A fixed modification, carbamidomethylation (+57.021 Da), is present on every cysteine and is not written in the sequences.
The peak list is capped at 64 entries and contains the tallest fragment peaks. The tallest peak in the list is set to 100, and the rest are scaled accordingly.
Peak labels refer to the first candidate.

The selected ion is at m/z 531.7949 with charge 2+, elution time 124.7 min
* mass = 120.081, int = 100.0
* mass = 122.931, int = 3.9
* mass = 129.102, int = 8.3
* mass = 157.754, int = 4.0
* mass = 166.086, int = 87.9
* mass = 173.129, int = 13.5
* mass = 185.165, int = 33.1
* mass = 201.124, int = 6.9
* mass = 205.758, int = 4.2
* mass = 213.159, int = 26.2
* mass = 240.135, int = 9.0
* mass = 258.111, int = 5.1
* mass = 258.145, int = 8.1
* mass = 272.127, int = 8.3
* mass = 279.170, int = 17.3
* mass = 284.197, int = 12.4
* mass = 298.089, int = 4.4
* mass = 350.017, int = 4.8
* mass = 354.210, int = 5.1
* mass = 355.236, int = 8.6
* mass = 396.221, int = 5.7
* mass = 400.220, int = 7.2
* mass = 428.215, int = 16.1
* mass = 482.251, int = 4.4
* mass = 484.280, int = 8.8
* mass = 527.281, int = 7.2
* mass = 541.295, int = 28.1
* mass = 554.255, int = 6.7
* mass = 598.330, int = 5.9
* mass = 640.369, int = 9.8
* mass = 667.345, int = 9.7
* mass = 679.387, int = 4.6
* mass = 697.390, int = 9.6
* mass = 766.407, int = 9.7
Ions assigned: 120.081: immonium F, 166.086: y1, 185.165: a2, 541.295: b6, 213.159: b2, 279.170: y2, 173.129: internal-SL-CO, 284.197: b3, 640.369: b7, 766.407: b9-H2O, 697.390: b8, 240.135: internal-GSL-H2O, 484.280: b5, 355.236: b4, 272.127: internal-AAE, 258.145: internal-GSL, 201.124: internal-SL, 258.111: internal-AEG, 679.387: b8-H2O
Suggested sequence: IVAAEGVGSLF
P(correct): 99%
PTMs: none
Elemental formula: C49H79N11O15
Calculated mass: 1061.5757 Da
Share of listed intensity explained: 81%
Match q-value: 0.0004
Source protein: ADP,ATP carrier protein 2 (PET9, P18239)
Protein positions: 275-285
Species: Saccharomyces cerevisiae
Cleavage: one end was not made by the enzyme

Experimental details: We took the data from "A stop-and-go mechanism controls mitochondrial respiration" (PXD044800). Taxon: Saccharomyces cerevisiae. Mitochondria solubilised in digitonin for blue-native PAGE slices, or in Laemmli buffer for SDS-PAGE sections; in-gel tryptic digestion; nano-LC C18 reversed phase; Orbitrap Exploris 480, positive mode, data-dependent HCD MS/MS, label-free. Sample conditions: material: mitochondria. Peptides were produced with trypsin as the protease. Instrument = Orbitrap Exploris 480.